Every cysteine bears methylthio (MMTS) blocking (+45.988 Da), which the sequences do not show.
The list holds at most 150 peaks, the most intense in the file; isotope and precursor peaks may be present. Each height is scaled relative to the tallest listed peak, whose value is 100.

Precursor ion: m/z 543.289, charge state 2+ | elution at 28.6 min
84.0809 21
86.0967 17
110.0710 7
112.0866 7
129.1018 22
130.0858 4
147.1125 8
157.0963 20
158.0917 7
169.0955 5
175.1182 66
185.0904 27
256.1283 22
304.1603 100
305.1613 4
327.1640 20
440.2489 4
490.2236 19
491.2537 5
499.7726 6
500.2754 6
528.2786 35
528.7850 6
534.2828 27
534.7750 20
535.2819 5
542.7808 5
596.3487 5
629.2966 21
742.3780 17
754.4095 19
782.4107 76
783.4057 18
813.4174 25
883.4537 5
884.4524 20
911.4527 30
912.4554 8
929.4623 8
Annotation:
86.0967	immonium L/I
112.0866	immonium R-NH3
157.0963	a2
158.0917	y1-NH3
169.0955	internal-PA
175.1182	y1
185.0904	b2
256.1283	b3
304.1603	y2
305.1613	y2 isotope
327.1640	b4
440.2489	b5
490.2236	y4
491.2537	y9-NH3++
499.7726	y9++
500.2754	y9++ isotope
534.2828	p-H2O++
534.7750	p-NH3++
535.2819	p-NH3++ isotope
596.3487	b6
629.2966	y5-NH3
742.3780	y6-NH3
782.4107	b8
813.4174	y7-NH3
883.4537	a9
884.4524	y8-NH3
911.4527	b9
912.4554	b9 isotope
Putative peptide: SPAAIRGEER, 0.99
Modified residues: none; Elemental formula: C44H76N16O16; Calculated monoisotopic mass: 1084.5625 Da; Intensity explained: 79%; Cleavages seen: 8 of 9; Protein: U1 SNP1-associating protein 1 (USA1, Q03714); Species: Saccharomyces cerevisiae; Residues whose order the peaks leave open: G7-E8

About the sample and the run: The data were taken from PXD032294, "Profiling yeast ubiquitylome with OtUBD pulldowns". Sample species: Saccharomyces cerevisiae. The sample: material: whole cell lysate, affinity pulldown eluate; medium: YPD; time: mid-exponential phase. Peptides were produced with trypsin as the protease. Run on Q Exactive.